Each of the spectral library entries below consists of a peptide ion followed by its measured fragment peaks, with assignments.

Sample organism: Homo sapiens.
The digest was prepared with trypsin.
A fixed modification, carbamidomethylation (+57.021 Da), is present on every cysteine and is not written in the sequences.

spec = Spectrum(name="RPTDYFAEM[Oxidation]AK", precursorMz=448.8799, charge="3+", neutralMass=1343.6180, mzs=[120.081, 129.102, 136.076, 138.390, 147.113, 149.023, 149.045, 167.055, 169.053, 191.118, 200.138, 201.088, 207.675, 218.150, 223.062, 227.039, 254.160, 283.139, 284.123, 301.186, 303.155, 343.018, 348.121, 355.207, 360.028, 361.026, 362.026, 363.024, 365.185, 398.249, 412.220, 430.231, 432.087, 453.210, 470.235, 476.215, 494.228, 501.267, 565.263, 572.282, 605.303, 633.298, 648.336, 712.329, 752.368, 780.371], intensities=[77, 7, 34, 1, 3, 3, 2, 4, 2, 3, 2, 2, 2, 7, 2, 2, 2, 3, 3, 11, 2, 3, 3, 3, 12, 30, 54, 16, 10, 8, 4, 4, 3, 3, 100, 3, 14, 32, 37, 3, 9, 51, 13, 8, 7, 3], ion=["immonium F", "y1-H2O", "immonium Y", "", "y1", "", "", "", "", "", "y2-H2O", "int. AE", "", "y2", "", "", "b2", "y5++", "", "y3-CH4SO", "", "", "int. AEM[Oxidation]", "b3", "", "", "", "", "y3", "", "", "y4-CH4SO", "", "b4-NH3", "b4", "y4-H2O", "y4", "y5-CH4SO", "y5", "", "a5", "b5", "y6-CH4SO", "y6", "a6", "b6"])
Assignment confidence: 0.99